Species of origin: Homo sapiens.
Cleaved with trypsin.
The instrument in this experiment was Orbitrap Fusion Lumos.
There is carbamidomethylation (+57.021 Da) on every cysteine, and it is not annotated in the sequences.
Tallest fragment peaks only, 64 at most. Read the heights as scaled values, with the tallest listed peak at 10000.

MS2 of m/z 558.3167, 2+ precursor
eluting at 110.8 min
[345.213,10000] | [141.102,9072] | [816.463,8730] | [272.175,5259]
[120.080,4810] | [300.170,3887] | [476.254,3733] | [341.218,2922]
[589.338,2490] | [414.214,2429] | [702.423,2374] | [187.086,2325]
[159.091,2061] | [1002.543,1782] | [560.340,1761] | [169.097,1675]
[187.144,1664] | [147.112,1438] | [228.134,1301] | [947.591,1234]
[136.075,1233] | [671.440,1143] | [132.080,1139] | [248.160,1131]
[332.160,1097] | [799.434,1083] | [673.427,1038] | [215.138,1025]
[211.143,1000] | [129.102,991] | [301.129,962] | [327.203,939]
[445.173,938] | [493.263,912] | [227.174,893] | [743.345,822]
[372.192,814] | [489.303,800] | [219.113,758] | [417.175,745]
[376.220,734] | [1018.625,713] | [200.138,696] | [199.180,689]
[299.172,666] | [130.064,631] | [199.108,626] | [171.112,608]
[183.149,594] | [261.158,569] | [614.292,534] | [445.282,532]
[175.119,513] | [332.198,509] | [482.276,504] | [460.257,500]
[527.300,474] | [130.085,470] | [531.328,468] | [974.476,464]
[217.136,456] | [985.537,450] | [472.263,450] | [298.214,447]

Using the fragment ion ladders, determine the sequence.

For precursor m/z 558.3167 and charge 2+: neutral mass 1114.619 Da.

Beginning at water plus a proton (19.018), read the y ions from the C-terminus:
y1 147.112: +128.094 = K
y2 248.160: +101.048 = T
y3 345.213: +97.053 = P
y4 476.254: +131.041 = M
y5 589.338: +113.084 = L/I
y6 702.423: +113.085 = L/I
y7 816.463: +114.040 = N
y8 1002.543: +186.080 = W
From the last y ion to the whole peptide (MH+): 113.08 = L/I

The b ladder begins at 1.007 (a proton) and is read from the N-terminus:
b2 300.170: +299.163 = maybe L/I + W; order not shown
b3 414.214: +114.044 = N
b4 527.300: +113.086 = L/I

The matched peptide reads LWNLLMPTK and has a calculated mass of 1114.621 Da. The steps do not tell L from I, so the letters chosen there are not shown by the ladders.

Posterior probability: 0.99
Peak annotations: 129.102 [y1-18]; 130.085 [y1-17]; 147.112 [y1]; 159.091 [imm W]; 171.112 [int PT-28]; 199.108 [int PT]; 199.180 [int LL-28]; 200.138 [int NL-28]; 227.174 [int LL]; 228.134 [int NL]; 248.160 [y2]; 272.175 [a2]; 300.170 [b2]; 301.129 [int WN]; 327.203 [y3-18]; 341.218 [int NLL]; 345.213 [y3]; 414.214 [b3]; 476.254 [y4]; 493.263 [y8-17^2]; 527.300 [b4]; 589.338 [y5]; 702.423 [y6]; 799.434 [y7-17]; 816.463 [y7]; 1002.543 [y8]